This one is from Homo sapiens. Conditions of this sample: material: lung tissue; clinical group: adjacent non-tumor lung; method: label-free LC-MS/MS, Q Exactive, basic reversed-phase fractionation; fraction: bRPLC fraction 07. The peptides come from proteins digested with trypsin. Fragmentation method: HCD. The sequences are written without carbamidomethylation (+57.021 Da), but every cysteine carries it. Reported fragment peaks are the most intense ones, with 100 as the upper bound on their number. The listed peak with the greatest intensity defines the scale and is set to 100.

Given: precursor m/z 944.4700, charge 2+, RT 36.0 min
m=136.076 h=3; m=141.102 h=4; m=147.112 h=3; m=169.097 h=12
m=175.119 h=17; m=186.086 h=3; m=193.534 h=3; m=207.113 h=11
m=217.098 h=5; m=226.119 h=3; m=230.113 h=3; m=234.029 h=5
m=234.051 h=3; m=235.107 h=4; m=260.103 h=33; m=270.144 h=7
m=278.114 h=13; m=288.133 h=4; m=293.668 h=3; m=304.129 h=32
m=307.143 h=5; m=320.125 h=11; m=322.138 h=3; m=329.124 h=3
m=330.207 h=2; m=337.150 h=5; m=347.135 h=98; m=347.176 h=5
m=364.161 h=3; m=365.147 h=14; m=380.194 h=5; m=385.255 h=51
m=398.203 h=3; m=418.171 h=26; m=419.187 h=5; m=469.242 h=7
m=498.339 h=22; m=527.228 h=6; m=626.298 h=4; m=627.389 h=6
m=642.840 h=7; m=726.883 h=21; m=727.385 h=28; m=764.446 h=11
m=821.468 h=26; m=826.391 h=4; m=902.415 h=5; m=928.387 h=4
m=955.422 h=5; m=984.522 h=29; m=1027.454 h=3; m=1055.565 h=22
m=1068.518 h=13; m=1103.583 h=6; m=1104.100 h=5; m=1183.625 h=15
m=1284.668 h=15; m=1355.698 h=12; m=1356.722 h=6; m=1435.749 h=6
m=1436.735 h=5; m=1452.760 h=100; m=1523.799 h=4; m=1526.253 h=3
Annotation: 175.119 (y1), 385.255 (y3), 498.339 (y4), 627.389 (y5), 764.446 (y6), 821.468 (y7), 984.522 (y8), 1055.565 (y9), 1183.625 (y10), 1284.668 (y11), 642.840 (y11^2), 1355.698 (y12), 1452.760 (y13), 726.883 (y13^2), 1523.799 (y14), 278.114 (b2), 365.147 (b3), 1435.749 (y13-17), 260.103 (b2-18), 347.135 (b3-18), 418.171 (b4-18), 337.150 (a3), 141.102 (int AP-28), 169.097 (int AP), 207.113 (int FS-28), 217.098 (int FS-18), 230.113 (int TQ), 235.107 (int FS), 270.144 (int PAT), 380.194 (int HEI), 398.203 (int PATQ), 469.242 (int PATQA), 136.076 (imm Y), 727.385 (y13^2 iso1)
Likeliest peptide: [Carbamyl]-SFSAPATQAYGHEIPLR
Match confidence: 99%
PTMs: carbamylation on the N-terminus
Chemical formula: C84H126N24O26
Monoisotopic mass: 1886.9275 Da
Measured neutral mass: 1886.925 Da
Stretches of unproven order: S1-F2, P15-L16